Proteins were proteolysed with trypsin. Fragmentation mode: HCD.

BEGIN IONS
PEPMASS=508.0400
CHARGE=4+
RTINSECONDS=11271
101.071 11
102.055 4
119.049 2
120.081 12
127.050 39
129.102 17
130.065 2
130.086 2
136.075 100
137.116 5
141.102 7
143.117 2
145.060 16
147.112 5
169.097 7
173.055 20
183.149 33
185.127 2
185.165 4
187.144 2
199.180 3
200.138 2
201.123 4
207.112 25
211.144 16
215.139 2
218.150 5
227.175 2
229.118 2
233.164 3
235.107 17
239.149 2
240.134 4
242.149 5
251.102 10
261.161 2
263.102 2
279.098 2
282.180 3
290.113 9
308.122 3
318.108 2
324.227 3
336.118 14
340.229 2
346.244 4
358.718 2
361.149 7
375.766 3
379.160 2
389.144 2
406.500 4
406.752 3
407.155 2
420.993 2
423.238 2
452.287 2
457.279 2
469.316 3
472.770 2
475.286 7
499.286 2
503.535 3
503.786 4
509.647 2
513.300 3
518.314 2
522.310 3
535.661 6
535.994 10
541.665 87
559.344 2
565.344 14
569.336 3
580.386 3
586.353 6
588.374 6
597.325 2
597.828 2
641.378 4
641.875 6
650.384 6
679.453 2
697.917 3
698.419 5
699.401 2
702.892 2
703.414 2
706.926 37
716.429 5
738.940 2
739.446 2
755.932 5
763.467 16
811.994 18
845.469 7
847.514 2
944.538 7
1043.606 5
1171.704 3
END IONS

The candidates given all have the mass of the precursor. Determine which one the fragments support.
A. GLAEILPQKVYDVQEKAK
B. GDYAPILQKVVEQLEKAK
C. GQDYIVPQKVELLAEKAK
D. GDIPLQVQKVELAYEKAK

B: GDYAPILQKVVEQLEKAK.

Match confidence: near certain, 99%
Fragment ions: 147.112 (y1) | 218.150 (y2) | 346.244 (y3) | 475.286 (y4) | 588.374 (y5) | 716.429 (y6) | 358.718 (y6(2+)) | 845.469 (y7) | 423.238 (y7(2+)) | 944.538 (y8) | 472.770 (y8(2+)) | 1043.606 (y9) | 522.310 (y9(2+)) | 1171.704 (y10) | 586.353 (y10(2+)) | 650.384 (y11(2+)) | 706.926 (y12(2+)) | 763.467 (y13(2+)) | 811.994 (y14(2+)) | 541.665 (y14(3+)) | 847.514 (y15(2+)) | 565.344 (y15(3+)) | 173.055 (b2) | 336.118 (b3) | 407.155 (b4) | 129.102 (y1-H2O) | 130.086 (y1-NH3) | 200.138 (y2-H2O) | 201.123 (y2-NH3) | 457.279 (y4-H2O) | 698.419 (y6-H2O) | 699.401 (y6-NH3) | 513.300 (y9-H2O(2+)) | 641.378 (y11-H2O(2+)) | 641.875 (y11-NH3(2+)) | 697.917 (y12-H2O(2+)) | 318.108 (b3-H2O) | 389.144 (b4-H2O) | 145.060 (a2) | 308.122 (a3) | 379.160 (a4) | 503.535 (precursor-H2O(4+)) | 503.786 (precursor-NH3(4+)) | 141.102 (int. AP-CO) | 169.097 (int. AP) | 183.149 (int. PI-CO) | 199.180 (int. IL-CO) | 207.112 (int. YA-CO) | 211.144 (int. PI) | 227.175 (int. IL) | 229.118 (int. VE) | 235.107 (int. YA) | 242.149 (int. LQ) | 251.102 (int. DY-CO) | 279.098 (int. DY) | 282.180 (int. API) | 324.227 (int. PIL) | 452.287 (int. PILQ) | 469.316 (int. LQKV) | 499.286 (int. QLEK) | 679.453 (int. PILQKV) | 101.071 (imm(Q)) | 102.055 (imm(E)) | 136.075 (imm(Y))